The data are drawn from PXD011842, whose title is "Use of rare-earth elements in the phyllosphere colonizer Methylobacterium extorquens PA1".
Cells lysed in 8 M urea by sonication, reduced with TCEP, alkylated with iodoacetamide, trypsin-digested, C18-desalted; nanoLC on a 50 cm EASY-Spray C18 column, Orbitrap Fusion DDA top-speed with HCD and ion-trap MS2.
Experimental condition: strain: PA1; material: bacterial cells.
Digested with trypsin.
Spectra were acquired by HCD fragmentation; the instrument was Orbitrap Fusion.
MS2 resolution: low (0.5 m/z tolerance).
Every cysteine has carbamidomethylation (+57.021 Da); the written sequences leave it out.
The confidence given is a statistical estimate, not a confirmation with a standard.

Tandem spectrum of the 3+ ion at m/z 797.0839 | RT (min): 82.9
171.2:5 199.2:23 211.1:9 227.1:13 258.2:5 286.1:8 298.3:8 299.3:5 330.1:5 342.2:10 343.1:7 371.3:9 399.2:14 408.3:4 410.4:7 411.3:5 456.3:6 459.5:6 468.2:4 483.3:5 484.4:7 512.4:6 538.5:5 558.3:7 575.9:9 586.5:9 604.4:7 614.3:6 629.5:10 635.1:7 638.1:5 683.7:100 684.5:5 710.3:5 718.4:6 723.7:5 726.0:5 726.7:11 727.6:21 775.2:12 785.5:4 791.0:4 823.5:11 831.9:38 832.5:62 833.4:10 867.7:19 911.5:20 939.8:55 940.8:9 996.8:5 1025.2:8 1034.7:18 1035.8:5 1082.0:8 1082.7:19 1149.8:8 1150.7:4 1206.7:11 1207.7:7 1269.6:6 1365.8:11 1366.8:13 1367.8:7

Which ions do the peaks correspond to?
683.7 = y12++ or y20+++ | 939.8 = y18++ | 831.9 = y15++ | 199.2 = a2 | 867.7 = y16++ | 1034.7 = y9 | 399.2 = b4 | 227.1 = b2 | 1365.8 = y12 | 726.7 = y13++ or b15++ | 342.2 = b3 | 586.5 = y10++ | 371.3 = a4 | 1082.0 = y21++ | 484.4 = a5 | 635.1 = y11++ | 512.4 = b5 | 1035.8 = y9 isotope

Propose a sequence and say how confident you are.
ILDGIGSAPLSPPHPDFIQAMGR
Confidence: firm

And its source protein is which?
Methenyltetrahydromethanopterin cyclohydrolase (mch, A0A1P8QVI0), residues 210 to 232.

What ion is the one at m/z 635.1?
The peak at m/z 635.1 is y11++: the last 11 residues (PHPDFIQAMGR), charge 2+.

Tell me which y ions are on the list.
y9, y10, y11, y12, y15, y16, y18 and y21.